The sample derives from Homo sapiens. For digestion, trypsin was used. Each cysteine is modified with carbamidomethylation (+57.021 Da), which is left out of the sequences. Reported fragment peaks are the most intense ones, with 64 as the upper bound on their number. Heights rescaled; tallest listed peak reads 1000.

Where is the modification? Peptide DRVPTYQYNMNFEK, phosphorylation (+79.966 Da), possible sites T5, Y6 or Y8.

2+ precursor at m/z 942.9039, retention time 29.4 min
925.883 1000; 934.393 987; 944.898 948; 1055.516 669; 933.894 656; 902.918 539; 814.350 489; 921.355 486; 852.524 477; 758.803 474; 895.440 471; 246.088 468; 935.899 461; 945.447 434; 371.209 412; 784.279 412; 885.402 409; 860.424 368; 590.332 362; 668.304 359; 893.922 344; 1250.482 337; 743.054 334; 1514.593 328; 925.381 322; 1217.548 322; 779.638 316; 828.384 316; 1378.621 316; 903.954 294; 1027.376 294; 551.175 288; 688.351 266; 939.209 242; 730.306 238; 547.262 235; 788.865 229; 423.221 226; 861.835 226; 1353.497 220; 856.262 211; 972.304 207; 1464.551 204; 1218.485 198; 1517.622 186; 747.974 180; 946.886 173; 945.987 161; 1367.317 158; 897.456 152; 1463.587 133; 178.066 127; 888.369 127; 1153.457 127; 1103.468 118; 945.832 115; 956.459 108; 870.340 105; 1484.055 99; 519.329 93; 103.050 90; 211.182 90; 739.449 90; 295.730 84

Y8 is the modified position, so the peptide reads DRVPTYQY[Phospho]NMNFEK. Checked against b(7) at 860.424 and y(8) at 1153.457: Y8 fits, no fit for Y6. Judged by b(7) at 860.424 and y(8) at 1153.457, the fit is to Y8 and not to T5.

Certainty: 0.95
Assignments: 371.209: b(3) | 423.221: y(3) | 668.304: y(5) | 860.424: b(7) | 885.402: y(13)++ | 893.922: p-H3PO4++ | 933.894: p-H2O++ | 934.393: p-NH3++ | 1103.468: b(8) | 1153.457: y(8) | 1514.593: y(11)